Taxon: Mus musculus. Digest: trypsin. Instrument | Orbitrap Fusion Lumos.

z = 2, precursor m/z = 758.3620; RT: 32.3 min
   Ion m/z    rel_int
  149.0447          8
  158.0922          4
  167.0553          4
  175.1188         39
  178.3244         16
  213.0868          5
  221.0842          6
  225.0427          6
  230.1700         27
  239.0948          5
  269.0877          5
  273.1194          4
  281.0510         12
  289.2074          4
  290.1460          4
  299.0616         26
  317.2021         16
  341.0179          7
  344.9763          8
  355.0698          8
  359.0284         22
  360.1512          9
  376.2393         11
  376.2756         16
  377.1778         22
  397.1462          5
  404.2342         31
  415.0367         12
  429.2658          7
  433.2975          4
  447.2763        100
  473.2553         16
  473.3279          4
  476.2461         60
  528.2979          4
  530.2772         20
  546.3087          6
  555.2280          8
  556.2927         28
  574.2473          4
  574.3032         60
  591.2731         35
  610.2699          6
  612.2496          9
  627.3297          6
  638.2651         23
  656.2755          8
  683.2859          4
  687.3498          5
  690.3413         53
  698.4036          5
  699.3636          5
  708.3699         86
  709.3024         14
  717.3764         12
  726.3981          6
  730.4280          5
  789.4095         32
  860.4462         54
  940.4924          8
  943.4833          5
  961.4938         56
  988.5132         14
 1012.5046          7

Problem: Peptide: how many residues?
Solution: 12 amino acid residues.

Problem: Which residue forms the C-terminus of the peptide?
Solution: Arginine (R)

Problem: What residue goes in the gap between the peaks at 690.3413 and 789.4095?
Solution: It works out to 99.0682, which fits valine (V) (residue mass 99.0684).

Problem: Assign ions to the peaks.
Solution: 158.0922 [y1-NH3], 175.1188 [y1], 230.1700 [whole tag], 273.1194 [y2-NH3], 289.2074 [a1], 290.1460 [y2], 317.2021 [b1], 360.1512 [y3-NH3], 376.2393 [a2], 377.1778 [y3], 404.2342 [b2], 476.2461 [y4], 555.2280 [b3], 574.2473 [y5-NH3], 591.2731 [y5], 638.2651 [b4-H2O], 656.2755 [b4], 690.3413 [y6], 709.3024 [b5-H2O], 789.4095 [y7], 860.4462 [y8], 943.4833 [y9-H2O], 961.4938 [y9]

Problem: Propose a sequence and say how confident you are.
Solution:
1) [TMT6plex]-SSC[Trioxidation]TAVVDVSDR (strong)

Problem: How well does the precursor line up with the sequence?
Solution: m/z (calc) = 758.3615; error = +0.6 ppm.

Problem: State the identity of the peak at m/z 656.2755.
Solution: Identity of m/z 656.2755: b4 - the first 4 residues (SSCT), charge 1+.

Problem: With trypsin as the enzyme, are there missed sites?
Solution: No site was missed.